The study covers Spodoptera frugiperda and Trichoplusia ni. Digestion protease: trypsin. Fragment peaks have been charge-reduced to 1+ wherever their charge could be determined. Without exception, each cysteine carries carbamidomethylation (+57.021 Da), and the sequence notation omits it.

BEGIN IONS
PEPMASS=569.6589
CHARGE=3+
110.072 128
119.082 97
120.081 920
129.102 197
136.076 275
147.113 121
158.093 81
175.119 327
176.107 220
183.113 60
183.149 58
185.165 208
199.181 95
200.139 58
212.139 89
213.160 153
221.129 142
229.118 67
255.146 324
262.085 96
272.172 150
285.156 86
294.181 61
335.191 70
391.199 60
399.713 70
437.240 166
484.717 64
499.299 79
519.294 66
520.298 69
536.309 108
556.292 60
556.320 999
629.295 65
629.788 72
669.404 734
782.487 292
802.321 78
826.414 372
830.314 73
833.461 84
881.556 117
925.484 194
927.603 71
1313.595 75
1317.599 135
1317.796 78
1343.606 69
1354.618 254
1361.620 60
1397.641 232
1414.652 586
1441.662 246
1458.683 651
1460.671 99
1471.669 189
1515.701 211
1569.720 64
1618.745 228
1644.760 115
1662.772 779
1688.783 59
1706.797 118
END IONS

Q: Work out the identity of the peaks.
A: {"y1": 175.119, "y2": 272.172, "y4": 499.299, "y5": 556.320, "y6": 669.404, "y7": 782.487, "y8": 881.556, "y12": 1317.796, "b2": 262.085, "b7": 826.414, "b8": 925.484, "y1-NH3": 158.093, "y2-NH3": 255.146, "LGN internal": 285.156, "PPIE internal": 437.240, "PPIEV internal": 536.309}

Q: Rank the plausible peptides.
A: TCKPPIEVLLGNLPR - confident, 99%

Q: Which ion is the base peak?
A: m/z 556.320, ion y5, the last 5 residues (GNLPR), charge 1+.

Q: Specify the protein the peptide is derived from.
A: Methionine synthase reductase (SFRICE_006880, A0A2H1WZD3, Spodoptera frugiperda), residues 217 to 231 (not unique: other genes encoding it, 1).

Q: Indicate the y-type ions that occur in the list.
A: y1, y2, y4, y5, y6, y7, y8 and y12.